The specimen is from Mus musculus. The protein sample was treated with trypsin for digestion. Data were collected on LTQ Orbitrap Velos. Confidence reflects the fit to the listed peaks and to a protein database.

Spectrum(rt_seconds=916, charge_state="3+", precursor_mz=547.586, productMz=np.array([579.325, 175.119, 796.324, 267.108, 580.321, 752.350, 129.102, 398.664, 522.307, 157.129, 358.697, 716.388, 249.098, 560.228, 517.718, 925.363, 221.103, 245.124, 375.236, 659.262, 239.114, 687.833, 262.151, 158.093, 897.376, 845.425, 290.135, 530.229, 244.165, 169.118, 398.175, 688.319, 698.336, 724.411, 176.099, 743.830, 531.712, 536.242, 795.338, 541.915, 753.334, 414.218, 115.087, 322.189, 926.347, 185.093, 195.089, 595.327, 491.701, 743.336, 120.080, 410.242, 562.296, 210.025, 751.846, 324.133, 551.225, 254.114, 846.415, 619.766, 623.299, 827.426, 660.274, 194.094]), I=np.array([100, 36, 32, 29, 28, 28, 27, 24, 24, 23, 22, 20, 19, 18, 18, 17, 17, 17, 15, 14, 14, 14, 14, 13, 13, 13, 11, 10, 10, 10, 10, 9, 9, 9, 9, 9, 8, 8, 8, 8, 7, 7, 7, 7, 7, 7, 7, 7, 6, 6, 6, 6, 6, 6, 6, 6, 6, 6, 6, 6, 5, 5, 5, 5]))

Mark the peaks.
175.119 [y1], 262.151 [y2], 375.236 [y3], 522.307 [y4], 579.325 [y5], 716.388 [y6], 358.697 [y6 2+], 845.425 [y7], 623.299 [y10 2+], 687.833 [y11 2+], 752.350 [y12 2+], 267.108 [b2], 796.324 [b6], 398.664 [b6 2+], 925.363 [b7], 531.712 [b8 2+], 560.228 [b9 2+], 158.093 [y1-NH3], 245.124 [y2-NH3], 562.296 [y5-NH3], 827.426 [y7-H2O], 414.218 [y7-H2O 2+], 536.242 [y9-H2O 2+], 743.336 [y12-H2O 2+], 743.830 [y12-NH3 2+], 249.098 [b2-H2O], 551.225 [b9-H2O 2+], 239.114 [a2], 897.376 [a7], 541.915 [p-NH3 3+], 195.089 [int. HG], 324.133 [int. EHG], 120.080 [F immonium]

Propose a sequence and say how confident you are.
HEERQ[Deamidated]DEHGFISR [95%]

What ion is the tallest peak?
The peak at m/z 579.325 is assigned to y5, which represents the last 5 residues (GFISR), charge 1+.

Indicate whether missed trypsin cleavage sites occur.
The peptide has 1, after R4.

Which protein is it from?
Alpha-crystallin B chain (Cryab, P23927), residues 104 to 116.